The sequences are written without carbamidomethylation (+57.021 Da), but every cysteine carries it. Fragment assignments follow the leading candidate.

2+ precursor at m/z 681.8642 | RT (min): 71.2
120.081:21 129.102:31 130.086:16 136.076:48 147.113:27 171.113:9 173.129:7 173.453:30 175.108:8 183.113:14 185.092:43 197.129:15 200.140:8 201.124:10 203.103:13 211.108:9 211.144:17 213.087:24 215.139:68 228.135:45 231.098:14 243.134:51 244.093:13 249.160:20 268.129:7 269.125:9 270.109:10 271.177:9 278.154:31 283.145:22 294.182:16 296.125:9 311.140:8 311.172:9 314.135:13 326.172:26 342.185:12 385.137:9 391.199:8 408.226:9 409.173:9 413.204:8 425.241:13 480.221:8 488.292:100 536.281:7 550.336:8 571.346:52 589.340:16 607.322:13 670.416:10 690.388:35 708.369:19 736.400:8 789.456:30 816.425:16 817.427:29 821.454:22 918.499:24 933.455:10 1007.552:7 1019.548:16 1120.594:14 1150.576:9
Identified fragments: y1-H2O at 129.102, y1-NH3 at 130.086, y1 at 147.113, a2 at 215.139, b2 at 243.134, y2 at 278.154, b3-H2O at 326.172, internal PLM at 342.185, y4 at 488.292, y5 at 589.340, y6 at 690.388, y7 at 789.456, y8 at 918.499, y9 at 1019.548, y10 at 1120.594
Putative IDs: {"LETTEVTTPLMK": "99%"}
Monoisotopic mass: 1361.7112 Da | Precursor error: +1.9 ppm | Cleavages seen: 9 of 11 | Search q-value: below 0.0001 | Stretches of unproven order: L1-E2, P9-L10

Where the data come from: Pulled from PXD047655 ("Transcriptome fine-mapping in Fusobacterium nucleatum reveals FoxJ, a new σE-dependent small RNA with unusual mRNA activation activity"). Derived from Fusobacterium nucleatum subsp. nucleatum ATCC 23726. Conditions of this sample: strain: ATCC 23726; material: cells; genome: NZ_CP028109.1. Proteins were digested with trypsin. Instrument: Orbitrap Fusion; fragmentation: HCD.